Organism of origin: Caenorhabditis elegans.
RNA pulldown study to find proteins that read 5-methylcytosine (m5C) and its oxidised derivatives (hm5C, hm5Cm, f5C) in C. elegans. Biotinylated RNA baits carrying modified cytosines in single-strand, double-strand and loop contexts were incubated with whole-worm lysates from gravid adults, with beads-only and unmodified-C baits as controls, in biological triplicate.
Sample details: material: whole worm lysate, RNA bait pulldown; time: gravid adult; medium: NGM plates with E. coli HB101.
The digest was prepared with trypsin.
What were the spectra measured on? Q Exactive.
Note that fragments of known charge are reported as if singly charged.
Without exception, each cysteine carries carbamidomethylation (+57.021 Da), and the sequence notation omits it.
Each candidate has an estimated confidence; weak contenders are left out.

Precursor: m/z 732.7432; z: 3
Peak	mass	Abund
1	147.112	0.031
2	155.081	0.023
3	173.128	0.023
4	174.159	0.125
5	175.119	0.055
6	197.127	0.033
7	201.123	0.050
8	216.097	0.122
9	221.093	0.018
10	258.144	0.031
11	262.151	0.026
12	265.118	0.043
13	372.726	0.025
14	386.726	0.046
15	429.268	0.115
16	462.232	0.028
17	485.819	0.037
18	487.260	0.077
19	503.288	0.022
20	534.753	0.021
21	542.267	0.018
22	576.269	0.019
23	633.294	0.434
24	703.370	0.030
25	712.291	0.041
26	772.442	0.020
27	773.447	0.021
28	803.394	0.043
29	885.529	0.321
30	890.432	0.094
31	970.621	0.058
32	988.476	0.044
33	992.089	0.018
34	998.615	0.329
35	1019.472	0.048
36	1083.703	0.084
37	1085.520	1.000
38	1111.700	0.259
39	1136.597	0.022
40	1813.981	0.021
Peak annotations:
147.112  y1
503.288  y4
703.370  y6
988.476  y9
1085.520  y10
772.442  b6
386.726  b6++
885.529  b7
998.615  b8
1111.700  b9
258.144  y2-NH3
534.753  y10-NH3++
970.621  a8
1083.703  a9
155.081  int(PG)
Top hit: LFVRQQLIIPGNNAEEVQK [0.90]
Calculated monoisotopic mass: 2195.2063 Da; Share of listed intensity explained: 60%; Backbone bonds with an ion: 8 of 18; Protein: Acetyl-CoA carboxylase (pod-2, H2L0M0); Protein positions: 1296-1314; Protein's organism: Caenorhabditis elegans; Order not fixed by the main ion series: L1-Q6, G11-N13, A14-E15, E16-Q18